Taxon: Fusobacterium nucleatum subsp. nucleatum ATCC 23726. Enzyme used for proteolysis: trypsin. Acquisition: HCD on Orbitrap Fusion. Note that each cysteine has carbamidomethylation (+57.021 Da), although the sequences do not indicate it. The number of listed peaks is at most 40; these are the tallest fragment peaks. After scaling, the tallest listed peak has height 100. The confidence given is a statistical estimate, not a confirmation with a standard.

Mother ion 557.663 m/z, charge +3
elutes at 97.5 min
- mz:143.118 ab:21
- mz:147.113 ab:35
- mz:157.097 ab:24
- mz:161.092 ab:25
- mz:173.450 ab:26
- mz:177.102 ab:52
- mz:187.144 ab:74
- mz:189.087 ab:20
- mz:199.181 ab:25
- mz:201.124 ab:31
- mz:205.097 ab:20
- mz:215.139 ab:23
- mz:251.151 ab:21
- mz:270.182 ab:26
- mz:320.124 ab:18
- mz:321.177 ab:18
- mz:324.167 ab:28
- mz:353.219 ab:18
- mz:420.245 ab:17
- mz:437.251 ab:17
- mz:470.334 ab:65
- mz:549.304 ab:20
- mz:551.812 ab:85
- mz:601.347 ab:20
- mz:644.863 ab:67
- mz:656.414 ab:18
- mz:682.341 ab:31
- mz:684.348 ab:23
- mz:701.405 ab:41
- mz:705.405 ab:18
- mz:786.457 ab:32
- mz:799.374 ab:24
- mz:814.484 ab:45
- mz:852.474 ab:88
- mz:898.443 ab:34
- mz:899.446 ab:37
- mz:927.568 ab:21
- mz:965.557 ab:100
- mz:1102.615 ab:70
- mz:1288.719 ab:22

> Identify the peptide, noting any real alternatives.
VGLISVHLFRPFSAK
Match confidence: 0.99
Also possible: nothing close

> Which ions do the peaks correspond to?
[(147.113, "y1"), (157.097, "b2"), (201.124, "y2-17"), (251.151, "HL internal"), (270.182, "b3"), (324.167, "SVH internal"), (437.251, "ISVH internal"), (549.304, "y5"), (551.812, "y9^2"), (601.347, "y10^2"), (644.863, "y11^2"), (701.405, "y12^2"), (705.405, "y6"), (786.457, "y14^2"), (852.474, "y7"), (965.557, "y8"), (1102.615, "y9"), (1288.719, "y11")]